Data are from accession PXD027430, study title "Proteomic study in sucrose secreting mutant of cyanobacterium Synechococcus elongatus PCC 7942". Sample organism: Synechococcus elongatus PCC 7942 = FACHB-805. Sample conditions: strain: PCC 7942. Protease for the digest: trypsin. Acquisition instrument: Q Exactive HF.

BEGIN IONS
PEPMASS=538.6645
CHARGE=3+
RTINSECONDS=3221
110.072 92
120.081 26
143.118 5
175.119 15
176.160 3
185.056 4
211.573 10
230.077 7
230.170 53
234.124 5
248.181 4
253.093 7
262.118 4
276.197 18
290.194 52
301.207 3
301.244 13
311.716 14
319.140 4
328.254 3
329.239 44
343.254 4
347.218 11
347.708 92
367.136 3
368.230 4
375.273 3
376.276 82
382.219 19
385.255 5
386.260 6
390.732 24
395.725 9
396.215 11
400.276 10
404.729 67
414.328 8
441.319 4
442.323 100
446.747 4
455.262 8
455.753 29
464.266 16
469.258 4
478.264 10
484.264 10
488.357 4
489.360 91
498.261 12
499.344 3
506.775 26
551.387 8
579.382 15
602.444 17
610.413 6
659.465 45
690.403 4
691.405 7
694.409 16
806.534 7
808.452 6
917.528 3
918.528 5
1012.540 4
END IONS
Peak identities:
mz,ion
110.072,immonium H
120.081,immonium F
230.077,int DN
230.170,intact tag
234.124,int NF-CO
253.093,int HD
262.118,int NF
290.194,b3++
301.244,a1
319.140,int NFG
329.239,b1
347.708,b4++
367.136,int HDN
376.276,y1
395.725,b5-H2O++
396.215,b5-NH3++
404.729,b5++
414.328,a2
442.323,b2
469.258,b6-H2O++
478.264,b6++
489.360,y2
498.261,b7-NH3++
506.775,b7++
551.387,a3
579.382,b3
602.444,y3
659.465,y4
694.409,b4
806.534,y5
808.452,b5
1012.540,b7
Sequences that fit:
1. [TMT6plex]-VLHDNFGIIK[TMT6plex] 0.99
PTMs: a TMT 6/10/11-plex tag on the N-terminus and a TMT 6/10/11-plex tag on K10 | Calculated monoisotopic mass: 1612.9707 Da | Error: +0.6 ppm | Explained intensity: 78% | Bond coverage: 9 of 9 | Stretches of unproven order: none